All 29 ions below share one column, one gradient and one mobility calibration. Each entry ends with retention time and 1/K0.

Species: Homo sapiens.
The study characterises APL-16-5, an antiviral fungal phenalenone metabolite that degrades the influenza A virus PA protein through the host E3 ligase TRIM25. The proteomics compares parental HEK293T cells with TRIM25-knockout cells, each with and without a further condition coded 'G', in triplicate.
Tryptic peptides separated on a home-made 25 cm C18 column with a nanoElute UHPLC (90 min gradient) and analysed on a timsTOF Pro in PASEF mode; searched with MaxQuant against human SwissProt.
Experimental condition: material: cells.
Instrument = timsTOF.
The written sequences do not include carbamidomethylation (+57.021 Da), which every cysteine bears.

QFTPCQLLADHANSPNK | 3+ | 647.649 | 42.8 min | 0.926
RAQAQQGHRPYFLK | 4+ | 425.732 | 9.9 min | 0.771
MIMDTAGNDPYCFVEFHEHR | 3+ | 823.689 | 53.7 min | 0.970
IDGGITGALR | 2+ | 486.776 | 31.8 min | 0.831
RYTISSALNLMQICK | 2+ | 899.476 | 61.2 min | 1.154
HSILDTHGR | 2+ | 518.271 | 8.7 min | 0.869
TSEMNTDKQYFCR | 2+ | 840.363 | 19.0 min | 1.087
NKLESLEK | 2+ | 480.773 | 9.7 min | 0.822
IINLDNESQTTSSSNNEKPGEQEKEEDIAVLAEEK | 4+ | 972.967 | 43.5 min | 1.000
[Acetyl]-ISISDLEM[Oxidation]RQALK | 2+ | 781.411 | 41.0 min | 1.099
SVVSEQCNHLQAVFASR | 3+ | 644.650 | 42.0 min | 0.860
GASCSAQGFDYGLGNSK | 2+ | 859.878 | 32.7 min | 1.087
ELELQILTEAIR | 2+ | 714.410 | 80.2 min | 1.002
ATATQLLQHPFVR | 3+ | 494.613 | 43.4 min | 0.831
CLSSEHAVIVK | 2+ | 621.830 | 16.2 min | 0.957
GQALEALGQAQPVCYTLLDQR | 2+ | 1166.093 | 65.9 min | 1.278
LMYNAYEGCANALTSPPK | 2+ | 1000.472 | 47.5 min | 1.200
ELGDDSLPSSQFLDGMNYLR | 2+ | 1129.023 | 79.5 min | 1.247
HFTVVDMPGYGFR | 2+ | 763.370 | 52.7 min | 1.037
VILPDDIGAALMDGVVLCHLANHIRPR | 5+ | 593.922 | 83.3 min | 0.884
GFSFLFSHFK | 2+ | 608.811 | 65.4 min | 0.945
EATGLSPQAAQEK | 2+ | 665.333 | 13.2 min | 0.965
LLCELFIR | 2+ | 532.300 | 63.4 min | 0.878
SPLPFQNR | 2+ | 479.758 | 30.9 min | 0.835
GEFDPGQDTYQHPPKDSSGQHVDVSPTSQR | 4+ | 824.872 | 22.8 min | 0.990
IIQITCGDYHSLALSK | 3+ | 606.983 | 47.3 min | 0.882
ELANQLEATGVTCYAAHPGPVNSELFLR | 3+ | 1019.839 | 67.6 min | 1.097
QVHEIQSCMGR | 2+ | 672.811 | 10.3 min | 0.962
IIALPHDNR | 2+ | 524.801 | 20.7 min | 0.895